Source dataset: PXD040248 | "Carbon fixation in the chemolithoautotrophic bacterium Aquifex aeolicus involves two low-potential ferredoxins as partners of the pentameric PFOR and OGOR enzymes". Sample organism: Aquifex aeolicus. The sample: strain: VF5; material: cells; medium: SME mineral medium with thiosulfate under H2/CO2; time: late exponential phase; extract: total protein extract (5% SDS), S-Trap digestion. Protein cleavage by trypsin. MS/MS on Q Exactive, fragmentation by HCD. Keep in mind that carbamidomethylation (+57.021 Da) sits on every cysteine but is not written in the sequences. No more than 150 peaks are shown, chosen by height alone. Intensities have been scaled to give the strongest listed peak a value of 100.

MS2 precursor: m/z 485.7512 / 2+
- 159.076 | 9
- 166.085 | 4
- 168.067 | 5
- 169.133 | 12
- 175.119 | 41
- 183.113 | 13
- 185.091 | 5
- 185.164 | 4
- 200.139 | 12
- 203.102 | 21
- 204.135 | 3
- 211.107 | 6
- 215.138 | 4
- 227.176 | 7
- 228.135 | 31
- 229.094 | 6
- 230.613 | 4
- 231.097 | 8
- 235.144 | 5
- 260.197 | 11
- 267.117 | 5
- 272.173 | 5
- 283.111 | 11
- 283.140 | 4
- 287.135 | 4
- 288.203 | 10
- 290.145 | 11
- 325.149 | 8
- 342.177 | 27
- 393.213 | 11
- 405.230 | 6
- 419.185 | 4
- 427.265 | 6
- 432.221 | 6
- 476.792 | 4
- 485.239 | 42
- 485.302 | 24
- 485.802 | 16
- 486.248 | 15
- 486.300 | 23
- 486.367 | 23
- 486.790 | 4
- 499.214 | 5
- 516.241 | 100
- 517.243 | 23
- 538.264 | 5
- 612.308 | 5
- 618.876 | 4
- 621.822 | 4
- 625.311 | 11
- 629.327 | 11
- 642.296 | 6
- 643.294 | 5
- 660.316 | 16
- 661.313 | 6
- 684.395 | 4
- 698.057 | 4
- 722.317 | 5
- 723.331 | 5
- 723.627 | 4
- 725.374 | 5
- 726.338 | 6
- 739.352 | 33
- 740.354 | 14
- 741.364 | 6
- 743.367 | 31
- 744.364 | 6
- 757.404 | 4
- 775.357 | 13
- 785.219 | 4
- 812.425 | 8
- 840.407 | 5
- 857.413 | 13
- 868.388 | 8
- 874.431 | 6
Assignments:
y4	516.241
y1	175.119
b2	228.135
y6	743.367
b3	342.177
y4 13C	517.243
y7	857.413
a2	200.139
y5	629.327
y2	290.145
b3-NH3	325.149
y6 13C	744.364
y6-NH3	726.338
internal-NN	229.094
b2-NH3	211.107
y4-NH3	499.214
y5-NH3	612.308
y3	419.185
Matches:
1. LNNIPEDR [99%]
Mods: none
Molecular formula: C40H67N13O15
Precursor mass error: -0.1 ppm
Protein's organism: Aquifex aeolicus
Observed mass: 969.488 Da